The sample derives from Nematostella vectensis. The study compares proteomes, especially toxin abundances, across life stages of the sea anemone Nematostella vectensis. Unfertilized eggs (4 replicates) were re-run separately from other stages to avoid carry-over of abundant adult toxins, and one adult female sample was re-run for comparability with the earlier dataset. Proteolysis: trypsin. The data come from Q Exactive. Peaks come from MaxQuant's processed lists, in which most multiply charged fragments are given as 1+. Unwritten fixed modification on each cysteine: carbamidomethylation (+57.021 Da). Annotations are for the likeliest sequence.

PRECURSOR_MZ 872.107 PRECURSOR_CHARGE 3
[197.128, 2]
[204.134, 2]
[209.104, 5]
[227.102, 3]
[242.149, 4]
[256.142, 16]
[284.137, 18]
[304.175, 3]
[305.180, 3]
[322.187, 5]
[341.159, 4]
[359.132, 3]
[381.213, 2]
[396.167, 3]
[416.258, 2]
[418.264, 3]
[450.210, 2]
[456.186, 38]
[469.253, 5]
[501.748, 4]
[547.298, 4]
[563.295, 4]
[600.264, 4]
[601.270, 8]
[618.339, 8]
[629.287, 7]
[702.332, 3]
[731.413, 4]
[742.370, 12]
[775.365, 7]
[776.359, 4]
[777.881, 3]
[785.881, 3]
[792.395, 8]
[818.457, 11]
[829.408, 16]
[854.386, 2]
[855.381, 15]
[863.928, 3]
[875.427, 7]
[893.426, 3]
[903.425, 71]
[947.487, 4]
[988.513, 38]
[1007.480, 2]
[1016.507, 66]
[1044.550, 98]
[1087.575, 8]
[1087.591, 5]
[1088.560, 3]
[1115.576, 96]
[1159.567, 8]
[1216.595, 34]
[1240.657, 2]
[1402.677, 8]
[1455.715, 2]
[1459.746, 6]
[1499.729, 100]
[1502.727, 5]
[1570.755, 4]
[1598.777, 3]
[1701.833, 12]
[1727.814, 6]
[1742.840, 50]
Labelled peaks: y_3 +LQR 416.258; y_4 +M 547.298; y_5 +A 618.339; y_7 +SL 818.457; y_8 +E 947.487; y_9 +P 1044.550; y_10 +D 1159.567; y_11 +G 1216.595; y_12 +W 1402.677; y_13 +P 1499.729; b_7 775.365; b_8 +Q 903.425; b_9 +I 1016.507; b_10 +V 1115.576; b_13 +PWG 1455.715; b_14 +D 1570.755; b_14++ 785.881; a_8 875.427; a_9 988.513; a_10 1087.575; internal VP 197.128; internal PE 227.102; internal QI 242.149; internal PW-CO 256.142; internal PW 284.137; internal PWG 341.159; internal WGD 359.132; internal PWGD 456.186
Best match: IGLCHGHQIVPWGDPESLAMLQR (near certain)
Formula: C115H180N34O32S2 | Theoretical neutral mass: 2613.2944 Da | Explained intensity: 75% | Bond coverage: 13 of 22 | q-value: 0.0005 | Stretches of unproven order: I1-H7, S17-L18, L21-R23